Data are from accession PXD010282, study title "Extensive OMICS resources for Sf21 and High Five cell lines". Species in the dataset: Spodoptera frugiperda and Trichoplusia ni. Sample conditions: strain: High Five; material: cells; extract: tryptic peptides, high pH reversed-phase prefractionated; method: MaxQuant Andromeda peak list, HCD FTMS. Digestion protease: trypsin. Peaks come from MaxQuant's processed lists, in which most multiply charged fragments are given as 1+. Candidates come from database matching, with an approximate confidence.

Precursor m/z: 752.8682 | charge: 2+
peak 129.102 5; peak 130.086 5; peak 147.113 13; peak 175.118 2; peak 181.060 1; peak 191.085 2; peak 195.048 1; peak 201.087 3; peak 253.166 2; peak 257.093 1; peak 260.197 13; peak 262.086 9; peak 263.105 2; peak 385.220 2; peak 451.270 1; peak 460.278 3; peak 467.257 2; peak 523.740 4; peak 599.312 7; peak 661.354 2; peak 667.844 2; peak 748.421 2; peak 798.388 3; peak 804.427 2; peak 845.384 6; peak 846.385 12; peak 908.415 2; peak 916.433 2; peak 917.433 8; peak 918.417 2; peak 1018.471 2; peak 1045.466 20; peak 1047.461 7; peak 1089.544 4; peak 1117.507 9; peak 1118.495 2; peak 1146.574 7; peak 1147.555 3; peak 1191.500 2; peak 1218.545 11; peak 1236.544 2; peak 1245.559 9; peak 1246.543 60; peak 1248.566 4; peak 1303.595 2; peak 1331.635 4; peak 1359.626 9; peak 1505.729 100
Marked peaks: {"y1": 147.113, "y2": 260.197, "y4": 460.278, "b3": 385.220, "b5": 599.312, "b7": 845.384, "b9": 1045.466, "y1-18": 129.102, "y1-17": 130.086, "b2-17": 253.166}
Interpretation: IRDVDMDAEAEIK, 0.99
Modifications: none
Calculated mass: 1503.7239 Da
Error: -1.4 ppm
Matched intensity: 20%
Backbone bonds with an ion: 6 of 12
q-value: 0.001
Organism: Trichoplusia ni
Neutral mass: 1503.722 Da